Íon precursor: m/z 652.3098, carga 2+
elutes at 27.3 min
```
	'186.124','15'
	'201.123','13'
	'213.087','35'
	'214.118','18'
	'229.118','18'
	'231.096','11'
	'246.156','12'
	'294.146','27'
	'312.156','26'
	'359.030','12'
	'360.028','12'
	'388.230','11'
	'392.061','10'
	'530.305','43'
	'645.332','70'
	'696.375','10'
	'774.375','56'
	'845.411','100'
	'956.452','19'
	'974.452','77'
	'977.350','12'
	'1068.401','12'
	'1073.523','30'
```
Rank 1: ETVEAEDAAAAAR [very high, 99%]
Precursor mass error: -0.1 ppm | Explained intensity: 83% | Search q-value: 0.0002 | Protein: Para-aminobenzoate synthetase, putative (CT1712, Q8KBS1)
Marked peaks:
y(9): 845.411
y(10): 974.452
y(7): 645.332
y(8): 774.375
y(6): 530.305
b(2)-H2O: 213.087
y(11): 1073.523
b(3)-H2O: 312.156
y(10)-H2O: 956.452
internal-AAA: 214.118
internal-VE: 229.118
internal-TV: 201.123
y(2): 246.156
y(4): 388.230
b(2): 231.096

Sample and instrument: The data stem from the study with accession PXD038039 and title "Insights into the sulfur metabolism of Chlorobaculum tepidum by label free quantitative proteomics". Sampled organism(s): Chlorobaculum tepidum TLS. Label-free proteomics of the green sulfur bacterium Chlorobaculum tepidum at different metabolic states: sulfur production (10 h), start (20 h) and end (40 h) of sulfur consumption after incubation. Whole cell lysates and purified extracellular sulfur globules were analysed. Conditions of this sample: material: extracellular sulfur globules; time: 40 hours post incubation. For digestion, trypsin was used. The data were collected using HCD fragmentation.